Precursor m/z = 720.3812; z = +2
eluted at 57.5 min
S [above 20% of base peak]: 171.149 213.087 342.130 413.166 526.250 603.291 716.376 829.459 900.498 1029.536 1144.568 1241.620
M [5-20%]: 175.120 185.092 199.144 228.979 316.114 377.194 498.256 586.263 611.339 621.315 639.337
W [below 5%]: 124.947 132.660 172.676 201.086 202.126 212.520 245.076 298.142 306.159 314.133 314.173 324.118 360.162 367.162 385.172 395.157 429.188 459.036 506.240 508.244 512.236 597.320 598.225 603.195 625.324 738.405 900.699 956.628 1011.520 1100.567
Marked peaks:
m/z 175.120: y1 +R
m/z 306.159: y2 +M
m/z 377.194: y3 +A
m/z 506.240: y4 +E
m/z 603.291: y5 +P
m/z 716.376: y6 +I
m/z 829.459: y7 +L
m/z 900.498: y8 +A
m/z 1029.536: y9 +E
m/z 1144.568: y10 +D
m/z 1241.620: y11 +P
m/z 621.315: y11(2+)
m/z 199.144: b2 +VV
m/z 586.263: y5-NH3
m/z 1011.520: y9-H2O
m/z 171.149: a2
m/z 185.092: int(PD-CO)
m/z 201.086: int(EA)
m/z 213.087: int(PD)
m/z 245.076: int(DE)
m/z 298.142: int(PEA)
m/z 314.173: int(EAL)
m/z 316.114: int(DEA)
m/z 324.118: int(PDE-H2O)
m/z 342.130: int(PDE)
m/z 413.166: int(PDEA)
m/z 526.250: int(PDEAL)
m/z 639.337: int(PDEALI)
Assignment: VVPDEALIPEAMR
Certainty: 0.99
Modified residues: none
Formula: C63H106N16O20S
Calculated monoisotopic mass: 1438.7490 Da
Precursor error: -0.8 ppm
Share of listed intensity explained: 88%

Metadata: Sample details: organism: Metallosphaera javensis; material: whole cells; treatment: none (host monoculture). Digested with trypsin. The peptide ions were fragmented by HCD; the mass spectrometer was Orbitrap Exploris 480.